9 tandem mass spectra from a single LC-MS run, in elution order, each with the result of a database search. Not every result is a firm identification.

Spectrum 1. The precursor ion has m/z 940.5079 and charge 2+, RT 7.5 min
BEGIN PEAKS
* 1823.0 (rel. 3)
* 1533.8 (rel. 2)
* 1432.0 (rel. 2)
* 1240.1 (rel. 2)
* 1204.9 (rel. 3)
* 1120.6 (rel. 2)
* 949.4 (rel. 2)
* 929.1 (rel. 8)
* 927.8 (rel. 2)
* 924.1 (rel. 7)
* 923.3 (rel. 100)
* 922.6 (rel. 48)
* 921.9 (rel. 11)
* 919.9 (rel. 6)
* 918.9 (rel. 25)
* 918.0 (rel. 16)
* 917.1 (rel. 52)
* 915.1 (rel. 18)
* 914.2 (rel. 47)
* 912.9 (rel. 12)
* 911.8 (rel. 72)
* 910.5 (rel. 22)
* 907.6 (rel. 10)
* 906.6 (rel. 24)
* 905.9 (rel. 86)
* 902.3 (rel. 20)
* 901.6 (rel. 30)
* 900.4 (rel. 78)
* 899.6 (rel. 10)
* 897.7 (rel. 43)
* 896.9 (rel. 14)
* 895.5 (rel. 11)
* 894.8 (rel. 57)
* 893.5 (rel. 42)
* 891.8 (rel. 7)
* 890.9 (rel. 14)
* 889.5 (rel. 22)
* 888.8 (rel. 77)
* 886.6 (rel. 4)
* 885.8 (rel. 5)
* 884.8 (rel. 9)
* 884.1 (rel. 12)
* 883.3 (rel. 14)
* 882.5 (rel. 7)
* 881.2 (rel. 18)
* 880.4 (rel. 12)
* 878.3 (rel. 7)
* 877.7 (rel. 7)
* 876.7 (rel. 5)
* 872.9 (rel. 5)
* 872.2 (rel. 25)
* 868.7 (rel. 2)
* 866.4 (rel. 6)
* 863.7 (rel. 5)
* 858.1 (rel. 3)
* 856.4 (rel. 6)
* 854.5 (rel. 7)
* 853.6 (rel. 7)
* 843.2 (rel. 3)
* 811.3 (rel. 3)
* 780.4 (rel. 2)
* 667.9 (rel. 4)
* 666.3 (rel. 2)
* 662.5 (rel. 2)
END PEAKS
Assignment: no peptide assigned
Measured neutral mass: 1879.001 Da

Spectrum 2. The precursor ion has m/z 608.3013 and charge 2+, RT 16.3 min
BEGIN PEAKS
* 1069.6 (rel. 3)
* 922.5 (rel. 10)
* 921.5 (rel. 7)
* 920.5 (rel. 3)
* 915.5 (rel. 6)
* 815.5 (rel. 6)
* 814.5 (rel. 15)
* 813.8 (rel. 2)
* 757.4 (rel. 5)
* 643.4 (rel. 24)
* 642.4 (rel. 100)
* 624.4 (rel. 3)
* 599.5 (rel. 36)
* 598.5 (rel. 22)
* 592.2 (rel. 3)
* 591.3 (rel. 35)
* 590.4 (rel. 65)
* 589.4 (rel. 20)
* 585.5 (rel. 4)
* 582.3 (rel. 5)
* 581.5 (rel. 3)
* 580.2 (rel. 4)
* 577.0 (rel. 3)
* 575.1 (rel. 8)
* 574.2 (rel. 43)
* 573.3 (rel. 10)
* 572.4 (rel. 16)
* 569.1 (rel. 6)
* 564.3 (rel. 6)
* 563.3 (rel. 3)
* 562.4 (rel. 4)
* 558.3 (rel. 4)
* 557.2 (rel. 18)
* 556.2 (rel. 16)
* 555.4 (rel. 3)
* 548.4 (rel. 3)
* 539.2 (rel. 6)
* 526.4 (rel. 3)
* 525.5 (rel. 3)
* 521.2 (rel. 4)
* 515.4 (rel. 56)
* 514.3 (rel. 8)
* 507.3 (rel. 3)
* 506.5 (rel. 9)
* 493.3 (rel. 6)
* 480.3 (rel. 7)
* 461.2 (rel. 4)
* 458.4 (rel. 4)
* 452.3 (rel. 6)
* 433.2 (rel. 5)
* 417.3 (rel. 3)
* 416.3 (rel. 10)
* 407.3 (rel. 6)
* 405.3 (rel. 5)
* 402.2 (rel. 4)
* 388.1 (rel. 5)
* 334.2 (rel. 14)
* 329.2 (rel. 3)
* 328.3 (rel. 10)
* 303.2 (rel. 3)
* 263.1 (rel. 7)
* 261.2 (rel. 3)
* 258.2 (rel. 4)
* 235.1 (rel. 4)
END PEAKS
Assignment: ADNTGDPELRK, probability 99%
Elemental formula: C49H82N16O20
Bonds covered: 8 of 10
Taxon: Butyrivibrio fibrisolvens
Measured neutral mass: 1214.588 Da
What each peak is: 303.2 y2 | 402.2 b4 | 416.3 y3 | 417.3 y3 M+1 | 506.5 y9-18^2+ | 515.4 y9^2+ | 556.2 b6-18 | 557.2 b6-17 | 558.3 b6-17 M+1 | 574.2 b6 | 575.1 b6 M+1 | 599.5 parent-18^2+ | 624.4 y5-18 | 642.4 y5 | 643.4 y5 M+1 | 757.4 y6 | 814.5 y7 | 815.5 y7 M+1 | 915.5 y8 | 1069.6 b10

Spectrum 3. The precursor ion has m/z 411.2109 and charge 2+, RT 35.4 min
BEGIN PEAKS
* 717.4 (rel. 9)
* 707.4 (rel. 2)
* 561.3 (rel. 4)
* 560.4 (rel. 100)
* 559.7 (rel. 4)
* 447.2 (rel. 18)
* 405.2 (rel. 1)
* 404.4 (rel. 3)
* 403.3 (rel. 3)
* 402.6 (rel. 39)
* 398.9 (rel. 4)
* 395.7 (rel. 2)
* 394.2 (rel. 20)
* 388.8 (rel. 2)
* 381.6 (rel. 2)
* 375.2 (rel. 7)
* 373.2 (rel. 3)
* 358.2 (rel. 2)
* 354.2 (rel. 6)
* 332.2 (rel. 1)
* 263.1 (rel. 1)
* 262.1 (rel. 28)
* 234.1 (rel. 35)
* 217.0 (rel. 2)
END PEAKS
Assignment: NFLDNAK, probability 80%
Measured neutral mass: 820.407 Da
What each peak is: 234.1 a2 | 262.1 b2 | 332.2 y3 | 354.2 y6^2+ | 358.2 b3-17 | 375.2 b3 | 402.6 parent-18^2+ | 447.2 y4 | 560.4 y5 | 561.3 y5 M+1

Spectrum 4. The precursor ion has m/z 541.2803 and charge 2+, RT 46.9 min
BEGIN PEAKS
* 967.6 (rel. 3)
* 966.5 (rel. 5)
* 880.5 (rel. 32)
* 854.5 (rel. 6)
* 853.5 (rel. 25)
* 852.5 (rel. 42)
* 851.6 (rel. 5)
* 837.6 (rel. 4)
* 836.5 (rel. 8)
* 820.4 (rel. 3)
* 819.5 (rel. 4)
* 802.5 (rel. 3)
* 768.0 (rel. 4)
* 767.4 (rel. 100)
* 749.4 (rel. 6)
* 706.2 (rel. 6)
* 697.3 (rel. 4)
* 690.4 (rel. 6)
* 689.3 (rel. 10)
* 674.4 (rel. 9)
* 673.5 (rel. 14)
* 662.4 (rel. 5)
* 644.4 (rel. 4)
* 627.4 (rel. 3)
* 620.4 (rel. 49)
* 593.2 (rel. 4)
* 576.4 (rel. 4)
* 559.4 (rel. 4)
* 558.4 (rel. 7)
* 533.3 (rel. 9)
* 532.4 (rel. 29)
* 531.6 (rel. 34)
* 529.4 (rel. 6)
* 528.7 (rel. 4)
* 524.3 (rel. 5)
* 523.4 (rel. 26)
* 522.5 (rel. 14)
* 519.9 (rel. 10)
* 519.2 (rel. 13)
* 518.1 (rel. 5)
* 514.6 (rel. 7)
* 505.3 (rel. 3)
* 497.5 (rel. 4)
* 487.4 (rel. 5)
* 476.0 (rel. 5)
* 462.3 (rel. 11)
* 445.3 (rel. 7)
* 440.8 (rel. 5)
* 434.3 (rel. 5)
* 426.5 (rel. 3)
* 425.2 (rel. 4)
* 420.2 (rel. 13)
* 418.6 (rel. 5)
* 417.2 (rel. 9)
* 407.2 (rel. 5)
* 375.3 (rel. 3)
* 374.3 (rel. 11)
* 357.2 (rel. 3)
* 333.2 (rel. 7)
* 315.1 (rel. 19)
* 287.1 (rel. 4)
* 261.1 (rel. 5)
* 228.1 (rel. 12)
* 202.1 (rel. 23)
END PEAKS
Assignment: SNIFSISDAK, probability 98%
Elemental formula: C47H76N12O17
Bonds covered: 6 of 9
Taxon: Butyrivibrio fibrisolvens
Measured neutral mass: 1080.546 Da
What each peak is: 202.1 b2 | 287.1 a3 | 315.1 b3 | 333.2 y3 | 420.2 y4 | 434.3 a4 | 440.8 y8^2+ | 445.3 b4-17 | 462.3 b4 | 533.3 y5 | 620.4 y6 | 644.4 b6-18 | 662.4 b6 | 767.4 y7 | 836.5 a8 | 880.5 y8

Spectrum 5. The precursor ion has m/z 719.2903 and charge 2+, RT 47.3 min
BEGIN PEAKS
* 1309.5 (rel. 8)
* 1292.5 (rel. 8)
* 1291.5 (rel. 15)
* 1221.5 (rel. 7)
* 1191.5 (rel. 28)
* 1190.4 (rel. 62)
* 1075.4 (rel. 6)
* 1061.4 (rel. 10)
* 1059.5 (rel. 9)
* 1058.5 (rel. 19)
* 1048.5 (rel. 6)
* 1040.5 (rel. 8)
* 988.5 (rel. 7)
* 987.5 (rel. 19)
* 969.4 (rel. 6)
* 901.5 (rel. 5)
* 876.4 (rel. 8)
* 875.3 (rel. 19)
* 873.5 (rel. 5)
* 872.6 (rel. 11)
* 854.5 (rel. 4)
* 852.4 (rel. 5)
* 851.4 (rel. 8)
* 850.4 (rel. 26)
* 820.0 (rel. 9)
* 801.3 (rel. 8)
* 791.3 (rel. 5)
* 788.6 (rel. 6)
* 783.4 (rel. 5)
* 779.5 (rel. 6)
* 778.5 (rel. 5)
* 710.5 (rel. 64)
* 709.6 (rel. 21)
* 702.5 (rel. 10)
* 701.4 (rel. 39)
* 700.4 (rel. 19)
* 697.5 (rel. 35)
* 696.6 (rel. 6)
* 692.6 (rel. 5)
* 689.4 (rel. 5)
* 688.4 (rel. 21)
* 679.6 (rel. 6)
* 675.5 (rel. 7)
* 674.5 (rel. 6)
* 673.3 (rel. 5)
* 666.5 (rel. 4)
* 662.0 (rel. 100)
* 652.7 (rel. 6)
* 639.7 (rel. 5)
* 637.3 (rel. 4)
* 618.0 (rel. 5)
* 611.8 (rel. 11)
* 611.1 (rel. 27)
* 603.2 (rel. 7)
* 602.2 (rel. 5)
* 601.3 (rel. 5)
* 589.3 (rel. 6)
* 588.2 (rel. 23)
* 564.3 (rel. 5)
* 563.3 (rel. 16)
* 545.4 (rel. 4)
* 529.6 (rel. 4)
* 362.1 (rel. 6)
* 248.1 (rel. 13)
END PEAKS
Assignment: no peptide assigned
Measured neutral mass: 1436.566 Da

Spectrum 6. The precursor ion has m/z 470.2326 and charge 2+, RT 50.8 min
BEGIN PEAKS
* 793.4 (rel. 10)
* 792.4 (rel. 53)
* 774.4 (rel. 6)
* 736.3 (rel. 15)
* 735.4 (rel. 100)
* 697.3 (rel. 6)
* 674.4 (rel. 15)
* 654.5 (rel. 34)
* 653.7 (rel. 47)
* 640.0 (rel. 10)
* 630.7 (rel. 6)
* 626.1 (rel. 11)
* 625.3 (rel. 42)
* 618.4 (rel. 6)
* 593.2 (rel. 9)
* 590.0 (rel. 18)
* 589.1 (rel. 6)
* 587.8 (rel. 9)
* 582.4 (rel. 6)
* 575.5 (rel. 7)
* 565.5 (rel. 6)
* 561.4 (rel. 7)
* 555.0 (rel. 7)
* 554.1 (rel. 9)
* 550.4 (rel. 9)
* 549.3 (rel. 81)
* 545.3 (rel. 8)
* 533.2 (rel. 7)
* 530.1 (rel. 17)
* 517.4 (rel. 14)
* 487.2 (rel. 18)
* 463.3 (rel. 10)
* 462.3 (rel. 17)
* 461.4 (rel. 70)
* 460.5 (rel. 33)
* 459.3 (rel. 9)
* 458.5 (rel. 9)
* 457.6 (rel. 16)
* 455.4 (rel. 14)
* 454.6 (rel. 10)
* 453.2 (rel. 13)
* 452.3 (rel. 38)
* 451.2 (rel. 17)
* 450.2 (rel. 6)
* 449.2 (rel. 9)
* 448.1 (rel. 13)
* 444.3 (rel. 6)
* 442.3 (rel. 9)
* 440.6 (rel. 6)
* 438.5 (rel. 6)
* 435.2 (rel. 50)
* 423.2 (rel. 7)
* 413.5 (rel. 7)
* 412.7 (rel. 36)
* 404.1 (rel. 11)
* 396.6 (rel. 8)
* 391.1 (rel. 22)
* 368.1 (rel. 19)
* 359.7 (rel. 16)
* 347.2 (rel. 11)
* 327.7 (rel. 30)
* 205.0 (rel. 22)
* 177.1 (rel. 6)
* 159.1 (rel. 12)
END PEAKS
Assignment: FGWSDSLK, probability 95%
Elemental formula: C44H62N10O13
Bonds covered: 4 of 7
Taxon: Butyrivibrio fibrisolvens
Measured neutral mass: 938.451 Da
What each peak is: 159.1 W immonium | 177.1 a2 | 205.0 b2 | 347.2 y3 | 391.1 b3 | 396.6 y7^2+ | 444.3 y4-18 | 461.4 parent-18^2+ | 549.3 y5 | 550.4 y5 M+1 | 593.2 b5 | 735.4 y6 | 736.3 y6 M+1 | 774.4 y7-18 | 792.4 y7

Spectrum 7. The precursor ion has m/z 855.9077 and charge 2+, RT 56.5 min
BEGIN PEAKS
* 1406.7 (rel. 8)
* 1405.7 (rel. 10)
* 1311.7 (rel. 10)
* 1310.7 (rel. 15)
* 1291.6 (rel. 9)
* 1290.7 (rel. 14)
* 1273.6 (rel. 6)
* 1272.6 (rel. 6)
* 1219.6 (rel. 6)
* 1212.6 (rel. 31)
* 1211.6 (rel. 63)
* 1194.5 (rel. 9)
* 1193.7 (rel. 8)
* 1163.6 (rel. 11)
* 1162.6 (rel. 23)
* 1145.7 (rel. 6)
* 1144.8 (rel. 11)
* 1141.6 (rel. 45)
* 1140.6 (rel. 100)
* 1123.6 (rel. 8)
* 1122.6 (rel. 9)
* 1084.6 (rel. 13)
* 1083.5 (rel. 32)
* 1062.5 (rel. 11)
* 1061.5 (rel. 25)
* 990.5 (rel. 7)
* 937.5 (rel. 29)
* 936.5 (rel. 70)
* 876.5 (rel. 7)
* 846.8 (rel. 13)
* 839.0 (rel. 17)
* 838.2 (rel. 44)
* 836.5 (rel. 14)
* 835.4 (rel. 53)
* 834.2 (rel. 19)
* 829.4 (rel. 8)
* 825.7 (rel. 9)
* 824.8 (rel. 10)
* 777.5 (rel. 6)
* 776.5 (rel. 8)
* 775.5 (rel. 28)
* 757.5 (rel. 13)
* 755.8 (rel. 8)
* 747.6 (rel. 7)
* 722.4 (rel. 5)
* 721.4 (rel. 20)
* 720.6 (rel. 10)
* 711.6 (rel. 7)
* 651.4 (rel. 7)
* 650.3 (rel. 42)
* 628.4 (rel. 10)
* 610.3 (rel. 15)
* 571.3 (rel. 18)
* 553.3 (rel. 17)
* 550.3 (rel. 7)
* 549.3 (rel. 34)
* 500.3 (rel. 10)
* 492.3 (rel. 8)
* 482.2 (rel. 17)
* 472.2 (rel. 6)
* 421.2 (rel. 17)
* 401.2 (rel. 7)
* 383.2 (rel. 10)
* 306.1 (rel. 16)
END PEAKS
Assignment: unassigned
Measured neutral mass: 1709.801 Da

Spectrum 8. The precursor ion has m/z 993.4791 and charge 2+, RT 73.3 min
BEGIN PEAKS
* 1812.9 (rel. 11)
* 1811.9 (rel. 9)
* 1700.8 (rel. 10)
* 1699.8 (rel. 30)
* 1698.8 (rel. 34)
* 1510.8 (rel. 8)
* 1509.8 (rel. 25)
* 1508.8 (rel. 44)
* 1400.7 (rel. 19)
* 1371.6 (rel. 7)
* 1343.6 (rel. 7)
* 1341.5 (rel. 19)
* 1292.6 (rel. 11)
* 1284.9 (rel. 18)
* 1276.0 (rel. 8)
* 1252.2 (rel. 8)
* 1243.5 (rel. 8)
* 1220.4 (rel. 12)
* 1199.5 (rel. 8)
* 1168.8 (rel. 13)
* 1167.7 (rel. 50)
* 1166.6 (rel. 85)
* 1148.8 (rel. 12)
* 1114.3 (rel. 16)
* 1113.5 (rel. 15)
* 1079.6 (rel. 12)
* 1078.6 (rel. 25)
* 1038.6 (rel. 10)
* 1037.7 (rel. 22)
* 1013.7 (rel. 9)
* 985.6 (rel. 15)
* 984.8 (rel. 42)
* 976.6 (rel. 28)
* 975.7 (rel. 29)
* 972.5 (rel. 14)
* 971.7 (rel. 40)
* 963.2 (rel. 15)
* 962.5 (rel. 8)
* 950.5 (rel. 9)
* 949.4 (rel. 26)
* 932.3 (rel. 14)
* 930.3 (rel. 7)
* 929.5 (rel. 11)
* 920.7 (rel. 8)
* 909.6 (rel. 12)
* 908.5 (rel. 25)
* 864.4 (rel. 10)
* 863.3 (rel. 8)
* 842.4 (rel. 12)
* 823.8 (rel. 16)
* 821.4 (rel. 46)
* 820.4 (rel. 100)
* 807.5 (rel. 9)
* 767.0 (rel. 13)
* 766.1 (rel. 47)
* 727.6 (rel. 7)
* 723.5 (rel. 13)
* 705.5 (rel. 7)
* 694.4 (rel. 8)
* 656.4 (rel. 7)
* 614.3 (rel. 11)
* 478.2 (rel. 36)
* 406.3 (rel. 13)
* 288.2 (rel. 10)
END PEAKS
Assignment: no peptide assigned
Measured neutral mass: 1984.944 Da

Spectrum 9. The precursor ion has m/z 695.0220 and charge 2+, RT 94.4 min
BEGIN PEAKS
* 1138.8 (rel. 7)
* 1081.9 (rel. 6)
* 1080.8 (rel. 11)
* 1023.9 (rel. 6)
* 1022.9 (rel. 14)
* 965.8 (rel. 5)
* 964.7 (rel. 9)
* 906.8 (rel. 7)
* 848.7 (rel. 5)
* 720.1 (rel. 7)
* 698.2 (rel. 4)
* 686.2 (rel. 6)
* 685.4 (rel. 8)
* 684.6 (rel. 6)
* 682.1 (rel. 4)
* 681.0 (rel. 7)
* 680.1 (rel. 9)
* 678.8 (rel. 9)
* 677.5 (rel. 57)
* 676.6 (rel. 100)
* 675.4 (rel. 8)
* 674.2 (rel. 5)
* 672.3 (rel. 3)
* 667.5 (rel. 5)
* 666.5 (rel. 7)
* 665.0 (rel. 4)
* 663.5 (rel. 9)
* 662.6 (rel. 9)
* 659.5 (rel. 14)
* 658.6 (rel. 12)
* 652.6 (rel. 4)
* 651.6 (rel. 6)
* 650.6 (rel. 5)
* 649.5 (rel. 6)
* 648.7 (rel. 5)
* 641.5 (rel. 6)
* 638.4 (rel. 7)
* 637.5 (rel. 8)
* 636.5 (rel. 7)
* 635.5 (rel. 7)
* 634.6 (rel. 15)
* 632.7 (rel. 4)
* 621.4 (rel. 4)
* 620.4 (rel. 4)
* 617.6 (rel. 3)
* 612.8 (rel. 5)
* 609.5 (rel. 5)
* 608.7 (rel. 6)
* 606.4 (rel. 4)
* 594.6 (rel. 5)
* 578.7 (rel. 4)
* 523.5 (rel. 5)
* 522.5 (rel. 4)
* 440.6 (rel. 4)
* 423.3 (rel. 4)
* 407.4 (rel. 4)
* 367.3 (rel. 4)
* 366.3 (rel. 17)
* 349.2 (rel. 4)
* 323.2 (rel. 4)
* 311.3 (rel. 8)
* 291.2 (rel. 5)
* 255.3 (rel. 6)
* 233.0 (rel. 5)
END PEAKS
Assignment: no reliable match
Measured neutral mass: 1388.029 Da

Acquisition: Recorded for this sample: medium: YCFA medium. Proteins were digested with trypsin. Fragmentation by CID. Expect fragment mass errors of up to 0.5 m/z.